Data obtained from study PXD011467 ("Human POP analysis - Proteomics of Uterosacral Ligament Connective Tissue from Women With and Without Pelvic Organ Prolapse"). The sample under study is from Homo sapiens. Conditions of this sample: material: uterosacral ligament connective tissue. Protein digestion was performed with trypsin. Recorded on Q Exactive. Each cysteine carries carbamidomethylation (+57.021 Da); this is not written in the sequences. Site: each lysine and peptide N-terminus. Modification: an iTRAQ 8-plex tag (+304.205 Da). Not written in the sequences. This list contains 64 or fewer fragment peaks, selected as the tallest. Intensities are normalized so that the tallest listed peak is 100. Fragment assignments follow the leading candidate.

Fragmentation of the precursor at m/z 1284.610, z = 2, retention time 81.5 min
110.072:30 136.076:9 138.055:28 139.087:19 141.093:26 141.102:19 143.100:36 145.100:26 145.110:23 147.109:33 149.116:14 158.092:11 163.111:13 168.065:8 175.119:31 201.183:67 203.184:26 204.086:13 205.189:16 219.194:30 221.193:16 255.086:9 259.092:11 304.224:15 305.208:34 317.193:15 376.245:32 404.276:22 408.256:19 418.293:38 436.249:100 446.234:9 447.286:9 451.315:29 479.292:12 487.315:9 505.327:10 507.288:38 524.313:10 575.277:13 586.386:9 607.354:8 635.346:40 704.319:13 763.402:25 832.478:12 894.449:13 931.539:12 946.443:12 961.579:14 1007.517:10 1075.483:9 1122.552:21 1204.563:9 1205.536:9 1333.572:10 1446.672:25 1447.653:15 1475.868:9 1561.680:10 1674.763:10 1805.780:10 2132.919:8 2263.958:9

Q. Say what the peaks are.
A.
mz,ion
175.119,y1 +R
317.193,y3 +AA
446.234,y4 +E
575.277,y5 +E
704.319,y6 +E
946.443,y8 +LE
1075.483,y9 +Q[+0.9840]
1333.572,y11 +EE
1446.672,y12 +L
1561.680,y13 +D
1674.763,y14 +L
1805.780,y15 +M
436.249,b1 +M
507.288,b2 +A
635.346,b3 +Q
763.402,b4 +Q
894.449,b5 +M
1007.517,b6 +L
1122.552,b7 +D
158.092,y1-NH3
408.256,a1
479.292,a2
607.354,a3

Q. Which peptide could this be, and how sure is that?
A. MAQQMLDLEEQ[+0.9840]LEEEEAAR
Estimated probability: 0.99